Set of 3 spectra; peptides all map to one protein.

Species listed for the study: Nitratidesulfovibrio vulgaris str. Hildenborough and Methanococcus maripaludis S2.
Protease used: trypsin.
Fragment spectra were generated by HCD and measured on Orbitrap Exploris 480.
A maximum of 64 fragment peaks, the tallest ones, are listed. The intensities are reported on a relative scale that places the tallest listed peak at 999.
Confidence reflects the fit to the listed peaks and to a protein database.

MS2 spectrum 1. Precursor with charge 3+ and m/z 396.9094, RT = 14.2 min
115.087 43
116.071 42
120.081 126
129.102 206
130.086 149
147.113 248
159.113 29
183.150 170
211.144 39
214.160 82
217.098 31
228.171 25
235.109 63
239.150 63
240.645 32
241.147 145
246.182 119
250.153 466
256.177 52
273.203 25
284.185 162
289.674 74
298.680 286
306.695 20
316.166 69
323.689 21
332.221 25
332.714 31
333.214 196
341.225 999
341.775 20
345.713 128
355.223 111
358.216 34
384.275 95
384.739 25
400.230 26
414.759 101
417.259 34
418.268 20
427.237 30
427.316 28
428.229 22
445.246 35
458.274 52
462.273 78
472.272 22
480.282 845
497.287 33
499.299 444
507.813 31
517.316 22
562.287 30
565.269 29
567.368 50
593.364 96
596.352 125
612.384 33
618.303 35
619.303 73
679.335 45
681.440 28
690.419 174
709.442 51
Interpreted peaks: y1 147.11, y2 246.18, y3 333.21, y4 480.28, y4++ 240.65, y5 593.36, y6 690.42, y6++ 345.71, b2 256.18, b3 384.28, b4 499.30, b4++ 250.15, b5 596.35, b5++ 298.68, b6 709.44, b6++ 355.22, b8++ 472.27, y1-H2O 129.10, y1-NH3 130.09, y2-H2O 228.17, y4-H2O 462.27, y8-H2O++ 458.27, b2-NH3 239.15, b2-NH3++ 120.08, b4-H2O++ 241.15, b5-H2O++ 289.67, a6 681.44, PI-CO internal 183.15, PI internal 211.14, FS-H2O internal 217.10, FS internal 235.11, PIF internal 358.22, RKD internal 400.23, PIFS internal 445.25, RKDP internal 497.29
Peptide: VRKDPIFSVK
Certainty: near certain

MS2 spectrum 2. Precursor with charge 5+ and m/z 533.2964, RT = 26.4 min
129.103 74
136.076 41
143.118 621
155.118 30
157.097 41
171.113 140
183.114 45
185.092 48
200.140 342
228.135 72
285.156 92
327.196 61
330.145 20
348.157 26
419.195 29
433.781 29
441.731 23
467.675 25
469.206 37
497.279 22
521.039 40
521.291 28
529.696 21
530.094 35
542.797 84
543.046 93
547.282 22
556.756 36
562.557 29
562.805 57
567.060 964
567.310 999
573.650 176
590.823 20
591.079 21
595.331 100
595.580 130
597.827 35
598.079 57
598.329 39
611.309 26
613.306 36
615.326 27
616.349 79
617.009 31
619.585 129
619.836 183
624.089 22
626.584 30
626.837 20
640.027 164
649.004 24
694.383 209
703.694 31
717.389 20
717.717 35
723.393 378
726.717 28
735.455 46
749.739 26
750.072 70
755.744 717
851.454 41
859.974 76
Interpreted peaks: y4 497.28, y5++ 327.20, y7++ 441.73, y14++ 859.97, y14+++ 573.65, y15+++ 616.35, y16+++ 640.03, y17+++ 694.38, y18+++ 723.39, y19+++ 755.74, b2 171.11, b3 285.16, b10++ 521.29, y14-NH3++ 851.45, a2 143.12, prec-H2O^5 529.70, PSY-H2O internal 330.15, PSY internal 348.16, PSYA internal 419.20, immonium Y 136.08
Peptide: GLNLPSYAKPIVLREENDRPQPR
Certainty: near certain

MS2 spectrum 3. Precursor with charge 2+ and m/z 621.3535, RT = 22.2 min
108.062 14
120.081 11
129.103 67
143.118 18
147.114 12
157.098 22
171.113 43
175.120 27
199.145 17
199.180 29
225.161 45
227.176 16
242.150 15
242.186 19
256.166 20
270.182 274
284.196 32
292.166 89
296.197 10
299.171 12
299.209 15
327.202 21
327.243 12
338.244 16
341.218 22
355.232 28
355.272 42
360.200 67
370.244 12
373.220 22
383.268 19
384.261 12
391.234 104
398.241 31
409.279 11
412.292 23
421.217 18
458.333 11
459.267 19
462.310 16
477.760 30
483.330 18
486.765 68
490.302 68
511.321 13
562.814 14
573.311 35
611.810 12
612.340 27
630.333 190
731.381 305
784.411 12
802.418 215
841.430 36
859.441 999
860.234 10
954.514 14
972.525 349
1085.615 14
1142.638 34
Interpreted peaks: y1 175.12, y3 360.20, y4 459.27, y5 573.31, y6 630.33, y7 731.38, y8 802.42, y9 859.44, y10 972.53, y10++ 486.77, y11 1085.62, y12 1142.64, b2 157.10, b3 270.18, b4 383.27, b6 511.32, y8-H2O 784.41, y9-H2O 841.43, y9-H2O++ 421.22, y10-H2O 954.51, y10-H2O++ 477.76, y12-H2O++ 562.81, a2 129.10, a3 242.19, a4 355.27, a6 483.33, GI-CO internal 143.12, GI internal 171.11, IL-CO internal 199.18, IL internal 227.18, LGA internal 242.15, GIL internal 284.20, GILG internal 341.22, ILGA internal 355.23
Peptide: VGILGATGNVGQR
Certainty: near certain

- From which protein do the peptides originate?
  Aspartate-semialdehyde dehydrogenase (asd, Q6LXG0, Methanococcus maripaludis).

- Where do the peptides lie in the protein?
  VGILGATGNVGQR (5-17), GLNLPSYAKPIVLREENDRPQPR (273-295), VRKDPIFSVK (311-320).

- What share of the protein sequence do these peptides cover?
  13% (46 of 348 residues).